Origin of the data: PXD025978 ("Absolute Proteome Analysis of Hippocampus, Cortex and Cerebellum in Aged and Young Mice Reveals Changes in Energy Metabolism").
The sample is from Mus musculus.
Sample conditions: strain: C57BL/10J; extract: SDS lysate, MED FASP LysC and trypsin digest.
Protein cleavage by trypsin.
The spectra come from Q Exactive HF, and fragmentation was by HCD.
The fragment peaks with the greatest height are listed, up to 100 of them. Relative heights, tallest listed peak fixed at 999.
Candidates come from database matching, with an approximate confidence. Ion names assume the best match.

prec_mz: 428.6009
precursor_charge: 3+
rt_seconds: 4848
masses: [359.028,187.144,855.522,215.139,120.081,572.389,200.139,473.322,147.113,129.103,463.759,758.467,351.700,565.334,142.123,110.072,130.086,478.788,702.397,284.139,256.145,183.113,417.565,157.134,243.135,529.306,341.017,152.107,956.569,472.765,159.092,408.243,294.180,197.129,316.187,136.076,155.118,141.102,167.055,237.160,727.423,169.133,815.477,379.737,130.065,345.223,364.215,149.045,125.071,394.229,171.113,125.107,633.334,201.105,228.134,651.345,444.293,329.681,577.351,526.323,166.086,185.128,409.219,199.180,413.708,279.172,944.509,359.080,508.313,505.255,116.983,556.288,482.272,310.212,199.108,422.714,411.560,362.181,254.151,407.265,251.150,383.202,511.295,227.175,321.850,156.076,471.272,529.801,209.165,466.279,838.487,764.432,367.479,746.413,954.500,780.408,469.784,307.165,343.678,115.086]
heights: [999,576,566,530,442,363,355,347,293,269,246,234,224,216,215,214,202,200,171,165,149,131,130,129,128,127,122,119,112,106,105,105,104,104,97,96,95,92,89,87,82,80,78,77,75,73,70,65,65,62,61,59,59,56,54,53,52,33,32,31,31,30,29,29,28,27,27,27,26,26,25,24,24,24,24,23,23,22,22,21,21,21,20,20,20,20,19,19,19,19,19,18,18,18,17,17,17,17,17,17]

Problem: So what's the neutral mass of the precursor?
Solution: The calculation (m/z − 1.00728) × 3 returns 1282.781 Da.

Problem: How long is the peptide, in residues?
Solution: Its length is 11 residues.

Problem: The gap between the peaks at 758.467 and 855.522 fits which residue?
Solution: The peaks are 97.055 apart, matching proline (P) with residue mass 97.053.

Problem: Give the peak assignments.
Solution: 147.11 (y1), 473.32 (y4), 237.16 (y4^2), 572.39 (y5), 758.47 (y6), 379.74 (y6^2), 855.52 (y7), 956.57 (y8), 478.79 (y8^2), 215.14 (b2), 526.32 (b5), 129.10 (y1-18), 130.09 (y1-17), 200.14 (y3-17^2), 838.49 (y7-17), 469.78 (y8-18^2), 197.13 (b2-18), 310.21 (b3-18), 508.31 (b5-18), 187.14 (a2), 316.19 (int(TLT)), 159.09 (imm. W)

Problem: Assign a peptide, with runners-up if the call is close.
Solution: LTLTPWVGLRK
Probability: 99%
Probable co-eluting peptide: NLLEIHGTLFK (3+, m/z 428.92): 228.13 (b2), 294.18 (y2), 407.27 (y3), 565.33 (y5), 702.40 (y6), 815.48 (y7)